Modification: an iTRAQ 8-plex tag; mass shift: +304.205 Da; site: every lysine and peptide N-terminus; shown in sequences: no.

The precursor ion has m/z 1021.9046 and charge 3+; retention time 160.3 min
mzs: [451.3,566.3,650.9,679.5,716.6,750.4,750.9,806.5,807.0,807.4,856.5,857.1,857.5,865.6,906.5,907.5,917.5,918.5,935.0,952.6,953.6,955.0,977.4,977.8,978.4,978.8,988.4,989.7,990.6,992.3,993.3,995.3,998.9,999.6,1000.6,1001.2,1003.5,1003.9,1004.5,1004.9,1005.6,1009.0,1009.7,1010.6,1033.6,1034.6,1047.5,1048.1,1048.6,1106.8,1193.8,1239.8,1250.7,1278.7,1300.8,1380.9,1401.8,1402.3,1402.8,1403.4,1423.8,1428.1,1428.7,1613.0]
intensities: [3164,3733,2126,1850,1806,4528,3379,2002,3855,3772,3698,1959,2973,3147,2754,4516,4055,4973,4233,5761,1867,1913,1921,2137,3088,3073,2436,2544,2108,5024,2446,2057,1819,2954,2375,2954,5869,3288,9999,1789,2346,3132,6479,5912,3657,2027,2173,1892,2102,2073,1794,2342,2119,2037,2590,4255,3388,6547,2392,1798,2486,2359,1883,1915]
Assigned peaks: y1 +K at 451.3 | y2 +D at 566.3 | y3 +L at 679.5 | y4 +A at 750.4 | y5 +D at 865.6 | y6 +S at 952.6 | y9 +DTA at 1239.8 | b5 at 716.6 | b7 +TT at 918.5 | b8 +D at 1033.6 | b11 +PAV at 1300.8 | b12 +Q at 1428.7 | b13(2+) +A at 750.9 | b14 +I at 1613.0 | b14(2+) at 807.0 | b15(2+) +V at 856.5 | b19-H2O(2+) at 1047.5 | y6+i at 953.6 | b8+i at 1034.6
Interpretation: GVAALTTDPAVQAIVLDTASDALDK
Match probability: 99%
Other contenders: -
Chemical formula: C120[13C]14H227N33[15N]2O45 | Monoisotopic mass: 3062.6961 Da | Precursor error: -1.3 ppm | Bonds covered: 15 of 24 | Precursor neutral mass: 3062.692 Da | Residues the ladder does not order: G1-L5, P9-V11, D17-A19

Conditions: Species of origin: Rattus norvegicus. Sample details: strain: Sprague Dawley; material: primary neonatal cardiomyocytes; treatment: anti-Flag immunoprecipitation; medium: DMEM/F12 with 10% fetal bovine serum; mixed conditions: 3 Flag-MEF2A transfected and 3 non-transfected control IPs. Proteolytic enzyme: trypsin. Note that the data were acquired on Orbitrap Fusion with CID fragmentation. The fragment scans are low resolution (about ±0.5 m/z).